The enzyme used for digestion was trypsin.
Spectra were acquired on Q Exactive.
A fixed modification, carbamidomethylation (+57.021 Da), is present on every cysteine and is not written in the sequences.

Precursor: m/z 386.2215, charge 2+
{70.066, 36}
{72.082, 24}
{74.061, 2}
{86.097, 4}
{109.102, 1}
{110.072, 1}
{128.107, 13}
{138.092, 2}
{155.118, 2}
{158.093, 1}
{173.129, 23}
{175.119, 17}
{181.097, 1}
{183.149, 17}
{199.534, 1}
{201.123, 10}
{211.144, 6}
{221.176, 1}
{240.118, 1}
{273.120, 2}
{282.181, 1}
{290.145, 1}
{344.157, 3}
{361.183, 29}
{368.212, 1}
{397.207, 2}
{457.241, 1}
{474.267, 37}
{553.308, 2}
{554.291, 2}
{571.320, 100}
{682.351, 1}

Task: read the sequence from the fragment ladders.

The uncharged mass of the precursor at m/z 386.2215 (2+) is 770.428 Da.

Take water plus a proton (19.018) as the start and read the y series from the C-terminus:
y1 175.119: +156.101 = R
y2 290.145: +115.026 = D
y3 361.183: +71.038 = A
y4 474.267: +113.084 = L/I
y5 571.320: +97.053 = P
From the last y ion up to MH+: 200.12 = a gap, perhaps L/I + S, or T + V

From these steps alone: <200.12>PLADR. Mass does not tell L from I, so L stands for either.

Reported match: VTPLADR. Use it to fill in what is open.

- VT: calculated 200.116, observed 200.12
Peptide mass: 770.429 Da (calculated).

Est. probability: 99%
Marked peaks: 70.066 [imm P], 72.082 [imm V], 74.061 [imm T], 86.097 [imm L/I], 158.093 [y1-NH3], 173.129 [a2], 175.119 [y1], 183.149 [internal PL-CO], 201.123 [b2], 211.144 [internal PL], 273.120 [y2-NH3], 282.181 [internal PLA], 290.145 [y2], 344.157 [y3-NH3], 361.183 [y3], 397.207 [internal PLAD], 457.241 [y4-NH3], 474.267 [y4], 553.308 [y5-H2O], 554.291 [y5-NH3], 571.320 [y5]